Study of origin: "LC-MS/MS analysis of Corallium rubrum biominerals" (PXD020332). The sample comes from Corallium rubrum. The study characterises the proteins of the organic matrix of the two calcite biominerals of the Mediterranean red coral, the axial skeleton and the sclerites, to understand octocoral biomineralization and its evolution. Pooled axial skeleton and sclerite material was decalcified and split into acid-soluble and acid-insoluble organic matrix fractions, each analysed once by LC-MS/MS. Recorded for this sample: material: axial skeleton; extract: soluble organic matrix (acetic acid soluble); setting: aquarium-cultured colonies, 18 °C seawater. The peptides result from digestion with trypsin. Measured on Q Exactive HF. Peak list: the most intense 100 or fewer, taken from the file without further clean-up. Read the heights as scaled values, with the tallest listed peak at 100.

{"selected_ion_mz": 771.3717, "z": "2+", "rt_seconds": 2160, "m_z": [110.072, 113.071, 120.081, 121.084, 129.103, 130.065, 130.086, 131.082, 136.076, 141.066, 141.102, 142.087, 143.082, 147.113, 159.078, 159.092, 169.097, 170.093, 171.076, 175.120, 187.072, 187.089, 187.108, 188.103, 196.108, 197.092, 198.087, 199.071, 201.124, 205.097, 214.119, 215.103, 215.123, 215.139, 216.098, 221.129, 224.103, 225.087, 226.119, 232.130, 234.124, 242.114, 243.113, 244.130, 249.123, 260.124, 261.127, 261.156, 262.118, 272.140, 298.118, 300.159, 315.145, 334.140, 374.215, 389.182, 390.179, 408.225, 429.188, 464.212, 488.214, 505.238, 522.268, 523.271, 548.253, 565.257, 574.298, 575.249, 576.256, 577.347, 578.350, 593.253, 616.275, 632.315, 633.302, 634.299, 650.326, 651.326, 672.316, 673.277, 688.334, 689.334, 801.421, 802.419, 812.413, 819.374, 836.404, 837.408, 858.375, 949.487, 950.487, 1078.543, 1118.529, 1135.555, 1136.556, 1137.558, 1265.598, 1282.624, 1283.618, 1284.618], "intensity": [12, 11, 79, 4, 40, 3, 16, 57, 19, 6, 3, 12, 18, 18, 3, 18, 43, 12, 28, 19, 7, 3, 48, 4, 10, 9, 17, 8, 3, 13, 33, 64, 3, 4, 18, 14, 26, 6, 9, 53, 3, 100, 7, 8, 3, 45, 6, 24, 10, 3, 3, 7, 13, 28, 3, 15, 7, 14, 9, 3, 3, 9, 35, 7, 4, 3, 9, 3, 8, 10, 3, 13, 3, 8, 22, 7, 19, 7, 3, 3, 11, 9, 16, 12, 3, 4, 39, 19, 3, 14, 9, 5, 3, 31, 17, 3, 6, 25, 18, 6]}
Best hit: (cam)-TTFGEIWQNFNK (highly likely, 85%)
PTMs: carbamidomethylation on the N-terminus | Formula: C71H100N18O21 | Theoretical neutral mass: 1540.7310 Da | Matched intensity: 63% | Bonds covered: 11 of 11 | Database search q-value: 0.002 | Neutral mass: 1540.729 Da
Fragment annotation: 242.114 b2-18, 120.081 immonium F, 131.082 a1, 232.130 a2, 260.124 b2, 129.103 y1-18, 836.404 y6, 522.268 y4, 1135.555 y9, 334.140 int. FGE, 1282.624 y10, 261.156 y2, 633.302 y5-17, 837.408 y6 iso1, 650.326 y5, 159.092 immonium W, 147.113 y1, 1283.618 y10 iso1, 1136.556 y9 iso1, 130.086 y1-17, 389.182 b3-18, 949.487 y7, 408.225 y3, 221.129 int. TF-28, 593.253 b5, 205.097 int. FG, 315.145 int. WQ, 688.334 b6-18, 262.118 int. NF, 689.334 b6-18 iso1, 505.238 y4-17, 429.188 int. WQN, 950.487 y7 iso1, 576.256 int. WQNF, 244.130 y2-17, 523.271 y4 iso1, 651.326 y5 iso1, 300.159 int. GEI, 187.072 int. GE, 390.179 int. QNF, 1284.618 y10 iso2, 261.127 b2 iso1, 1265.598 y10-17, 1078.543 y8, 121.084 immonium F iso1, 819.374 y6-17, 1137.558 y9 iso2, 159.078 b1, 249.123 int. TF, 464.212 b4, 1118.529 y9-17, 575.249 b5-18, 234.124 int. NF-28